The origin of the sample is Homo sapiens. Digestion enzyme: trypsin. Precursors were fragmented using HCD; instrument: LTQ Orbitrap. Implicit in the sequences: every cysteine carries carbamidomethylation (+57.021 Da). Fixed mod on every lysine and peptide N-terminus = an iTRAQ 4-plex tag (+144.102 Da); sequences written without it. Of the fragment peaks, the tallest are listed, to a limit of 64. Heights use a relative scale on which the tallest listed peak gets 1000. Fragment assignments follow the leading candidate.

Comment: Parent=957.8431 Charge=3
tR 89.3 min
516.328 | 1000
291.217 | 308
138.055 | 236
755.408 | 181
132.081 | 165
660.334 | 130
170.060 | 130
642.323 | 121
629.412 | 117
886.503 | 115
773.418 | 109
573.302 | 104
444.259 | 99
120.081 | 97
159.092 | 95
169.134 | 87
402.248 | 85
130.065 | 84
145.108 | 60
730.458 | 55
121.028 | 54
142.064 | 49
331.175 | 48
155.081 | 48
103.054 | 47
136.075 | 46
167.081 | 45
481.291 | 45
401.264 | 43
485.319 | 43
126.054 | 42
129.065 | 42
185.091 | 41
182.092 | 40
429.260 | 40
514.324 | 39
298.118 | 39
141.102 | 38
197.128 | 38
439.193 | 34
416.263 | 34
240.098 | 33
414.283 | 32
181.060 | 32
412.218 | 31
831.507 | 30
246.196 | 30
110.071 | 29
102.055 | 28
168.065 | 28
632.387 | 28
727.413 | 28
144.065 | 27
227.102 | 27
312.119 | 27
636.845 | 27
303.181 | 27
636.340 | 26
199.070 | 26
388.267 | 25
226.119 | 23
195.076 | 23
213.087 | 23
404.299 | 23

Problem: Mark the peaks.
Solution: 291.217 [y1 +K]; 516.328 [y3 +PQ]; 629.412 [y4 +L]; 730.458 [y5 +T]; 831.507 [y6 +T]; 331.175 [b2 +GE]; 444.259 [b3 +L]; 573.302 [b4 +E]; 660.334 [b5 +S]; 773.418 [b6 +I]; 886.503 [b7 +L]; 401.264 [y2-H2O]; 402.248 [y2-NH3]; 727.413 [y12-H2O(2+)]; 642.323 [b5-H2O]; 755.408 [b6-H2O]; 303.181 [a2]; 169.134 [int(PV-CO)]; 197.128 [int(PV)]; 226.119 [int(QP)]; 412.218 [int(QPVS)]; 102.055 [E immonium]; 159.092 [W immonium]; 145.108 [whole tag]

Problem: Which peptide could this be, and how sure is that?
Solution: GELESILWQAEQPVSQTTTLPQK
Estimated confidence: 0.99